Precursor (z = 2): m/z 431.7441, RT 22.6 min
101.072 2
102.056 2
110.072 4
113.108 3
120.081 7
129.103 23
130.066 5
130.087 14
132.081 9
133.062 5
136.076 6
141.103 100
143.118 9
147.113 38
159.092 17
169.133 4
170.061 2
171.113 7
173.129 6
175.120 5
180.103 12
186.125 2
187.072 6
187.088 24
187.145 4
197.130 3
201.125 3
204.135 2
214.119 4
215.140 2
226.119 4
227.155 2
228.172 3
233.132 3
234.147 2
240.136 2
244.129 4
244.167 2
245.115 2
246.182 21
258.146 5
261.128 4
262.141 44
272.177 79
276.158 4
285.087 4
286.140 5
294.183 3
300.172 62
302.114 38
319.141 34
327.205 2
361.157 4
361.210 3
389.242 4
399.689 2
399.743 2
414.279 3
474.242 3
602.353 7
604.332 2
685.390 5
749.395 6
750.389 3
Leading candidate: LM(ox)NVIEK
Confidence: very likely, 90%
Formula: C37H67N9O12S
Error: +12.3 ppm
Bond coverage: 5 of 6
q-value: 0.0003
From protein: Replication factor C subunit 2 (RFC2, P35250)
Ions assigned:
101.072 2 unassigned
102.056 2 imm. E
110.072 4 unassigned
113.108 3 unassigned
120.081 7 unassigned
129.103 23 y1-H2O
130.066 5 unassigned
130.087 14 y1-NH3
132.081 9 unassigned
133.062 5 unassigned
136.076 6 unassigned
141.103 100 unassigned
143.118 9 unassigned
147.113 38 y1
159.092 17 unassigned
169.133 4 unassigned
170.061 2 unassigned
171.113 7 unassigned
173.129 6 unassigned
175.120 5 unassigned
180.103 12 unassigned
186.125 2 unassigned
187.072 6 unassigned
187.088 24 unassigned
187.145 4 unassigned
197.130 3 b2-CH4SO
201.125 3 unassigned
204.135 2 unassigned
214.119 4 unassigned
215.140 2 unassigned
226.119 4 unassigned
227.155 2 unassigned
228.172 3 unassigned
233.132 3 a2
234.147 2 unassigned
240.136 2 unassigned
244.129 4 unassigned
244.167 2 unassigned
245.115 2 unassigned
246.182 21 unassigned
258.146 5 y2-H2O
261.128 4 b2
262.141 44 unassigned
272.177 79 unassigned
276.158 4 y2
285.087 4 unassigned
286.140 5 unassigned
294.183 3 unassigned
300.172 62 unassigned
302.114 38 unassigned
319.141 34 unassigned
327.205 2 unassigned
361.157 4 unassigned
361.210 3 unassigned
389.242 4 y3
399.689 2 unassigned
399.743 2 prec-CH4SO(2+)
414.279 3 unassigned
474.242 3 b4
602.353 7 y5
604.332 2 unassigned
685.390 5 y6-CH4SO
749.395 6 y6
750.389 3 unassigned

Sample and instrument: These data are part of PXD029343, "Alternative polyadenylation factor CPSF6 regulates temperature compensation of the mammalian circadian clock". Sample species: Homo sapiens. Conditions of this sample: strain: U-2 OS; material: cells. The enzyme used for digestion was trypsin. The instrument was Q Exactive HF, and the fragmentation method was HCD.